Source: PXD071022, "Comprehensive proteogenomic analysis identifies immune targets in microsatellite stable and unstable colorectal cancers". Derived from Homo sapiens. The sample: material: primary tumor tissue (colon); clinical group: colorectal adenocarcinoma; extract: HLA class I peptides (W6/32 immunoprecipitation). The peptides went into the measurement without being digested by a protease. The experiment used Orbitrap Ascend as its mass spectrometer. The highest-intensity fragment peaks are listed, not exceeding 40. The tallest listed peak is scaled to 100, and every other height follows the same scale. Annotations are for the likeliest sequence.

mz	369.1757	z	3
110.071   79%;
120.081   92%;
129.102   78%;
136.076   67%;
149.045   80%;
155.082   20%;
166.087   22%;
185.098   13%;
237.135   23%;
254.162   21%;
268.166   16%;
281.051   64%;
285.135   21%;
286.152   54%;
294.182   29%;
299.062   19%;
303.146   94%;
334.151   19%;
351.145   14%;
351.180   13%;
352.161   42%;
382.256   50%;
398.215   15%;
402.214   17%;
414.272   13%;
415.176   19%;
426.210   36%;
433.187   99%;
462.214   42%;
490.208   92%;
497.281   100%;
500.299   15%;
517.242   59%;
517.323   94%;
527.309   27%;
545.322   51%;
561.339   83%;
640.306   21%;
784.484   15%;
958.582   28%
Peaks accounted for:
166.087,y1
303.146,y2
402.214,y3
517.242,y4
286.152,b2
433.187,b3
490.208,b4
285.135,y2-H2O
415.176,b3-H2O
426.210,b4-CH4SO
640.306,b6-CH4SO
462.214,a4
352.161,int. DVH
110.071,H immonium
120.081,F immonium
Top hit: REM[+15.9949]GVDVHF, 99%
Formula: C47H72N14O15S
Calculated mass: 1104.5022 Da
Error: +2.7 ppm
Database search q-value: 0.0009
Order taken from the database: R1-E2